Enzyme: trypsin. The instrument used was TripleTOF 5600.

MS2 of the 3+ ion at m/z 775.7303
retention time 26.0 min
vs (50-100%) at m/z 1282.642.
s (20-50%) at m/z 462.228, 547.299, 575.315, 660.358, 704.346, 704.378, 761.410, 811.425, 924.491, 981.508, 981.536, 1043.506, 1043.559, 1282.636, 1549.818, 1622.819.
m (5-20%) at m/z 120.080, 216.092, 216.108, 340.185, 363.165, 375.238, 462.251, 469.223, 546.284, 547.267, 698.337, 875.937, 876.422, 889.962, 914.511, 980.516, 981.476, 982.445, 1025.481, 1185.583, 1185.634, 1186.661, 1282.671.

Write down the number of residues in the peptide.
The peptide has 21 residues.

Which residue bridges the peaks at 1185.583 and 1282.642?
Gap of 97.059 observed, consistent with residue mass 97.053 for proline (P).

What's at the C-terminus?
Arginine (R)

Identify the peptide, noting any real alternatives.
SQFVIEPLEPGFGYTLGN[+0.9840]SLR, 0.98

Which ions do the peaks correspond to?
imm F (120.080); b2 (216.092); int. IEP (340.185); b3 (363.165); y3 (375.238); b4 (462.228); int. EPLE (469.223); y5 (547.299); b5 (575.315); y6 (660.358); b6 (704.346); y7 (761.410); y15^2 (811.425); y16^2 (875.937); b8 (914.511); y8 (924.491); y9 (981.508); b9 (1043.559); y11 (1185.583); y12 (1282.642)

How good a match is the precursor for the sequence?
By calculation the m/z is 775.7302, which means an error of +0.1 ppm.

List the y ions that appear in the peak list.
y3, y5, y6, y7, y8, y9, y11, y12, y15 and y16.